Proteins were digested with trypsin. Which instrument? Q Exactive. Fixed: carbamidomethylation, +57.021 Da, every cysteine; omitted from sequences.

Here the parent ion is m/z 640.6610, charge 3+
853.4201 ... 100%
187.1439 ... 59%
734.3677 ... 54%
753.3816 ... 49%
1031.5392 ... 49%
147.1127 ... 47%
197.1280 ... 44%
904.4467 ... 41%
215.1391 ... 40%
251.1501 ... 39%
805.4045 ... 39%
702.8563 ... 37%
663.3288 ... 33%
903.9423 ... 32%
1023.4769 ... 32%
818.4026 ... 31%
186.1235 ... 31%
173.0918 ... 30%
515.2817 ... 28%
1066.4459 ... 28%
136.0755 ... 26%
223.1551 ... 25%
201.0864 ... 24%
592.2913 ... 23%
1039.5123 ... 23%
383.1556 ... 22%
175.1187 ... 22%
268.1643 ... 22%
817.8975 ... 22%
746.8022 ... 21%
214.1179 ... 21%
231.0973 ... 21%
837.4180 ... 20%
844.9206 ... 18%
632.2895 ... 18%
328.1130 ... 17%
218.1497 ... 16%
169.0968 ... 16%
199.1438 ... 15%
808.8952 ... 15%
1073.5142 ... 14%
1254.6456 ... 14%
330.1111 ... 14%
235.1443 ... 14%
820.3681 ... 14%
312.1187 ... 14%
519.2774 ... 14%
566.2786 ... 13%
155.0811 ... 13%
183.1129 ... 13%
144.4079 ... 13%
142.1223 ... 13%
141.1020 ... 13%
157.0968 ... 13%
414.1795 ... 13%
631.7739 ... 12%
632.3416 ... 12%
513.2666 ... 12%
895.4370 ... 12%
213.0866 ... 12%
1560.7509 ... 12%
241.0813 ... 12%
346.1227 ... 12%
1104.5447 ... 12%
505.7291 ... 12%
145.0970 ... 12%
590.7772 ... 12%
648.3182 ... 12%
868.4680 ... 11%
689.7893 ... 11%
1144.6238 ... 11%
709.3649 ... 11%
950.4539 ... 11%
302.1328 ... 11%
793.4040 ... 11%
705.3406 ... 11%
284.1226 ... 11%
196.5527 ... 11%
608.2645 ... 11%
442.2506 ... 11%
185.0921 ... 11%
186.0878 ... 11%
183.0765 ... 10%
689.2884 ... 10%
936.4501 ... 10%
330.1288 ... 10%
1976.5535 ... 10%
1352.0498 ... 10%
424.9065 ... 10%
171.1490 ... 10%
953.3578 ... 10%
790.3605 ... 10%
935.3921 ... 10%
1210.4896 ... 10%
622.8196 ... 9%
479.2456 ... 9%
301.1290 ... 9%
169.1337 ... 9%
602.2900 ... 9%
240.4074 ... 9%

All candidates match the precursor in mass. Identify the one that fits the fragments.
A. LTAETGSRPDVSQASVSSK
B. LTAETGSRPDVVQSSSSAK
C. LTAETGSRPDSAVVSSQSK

Answer: B

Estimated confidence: 99%
Explained peaks: y1 (147.1127), y2 (218.1497), y5 (479.2456), y6 (566.2786), y8 (793.4040), y11 (1104.5447), y14²⁺ (702.8563), y15²⁺ (753.3816), y16²⁺ (817.8975), y17²⁺ (853.4201), y18²⁺ (903.9423), b2 (215.1391), y16-H2O²⁺ (808.8952), y18-NH3²⁺ (895.4370), b2-H2O (197.1280), b3-H2O (268.1643), a2 (187.1439), internal TAE-H2O (284.1226), internal TAE (302.1328), y16²⁺ isotope (818.4026), y18²⁺ isotope (904.4467)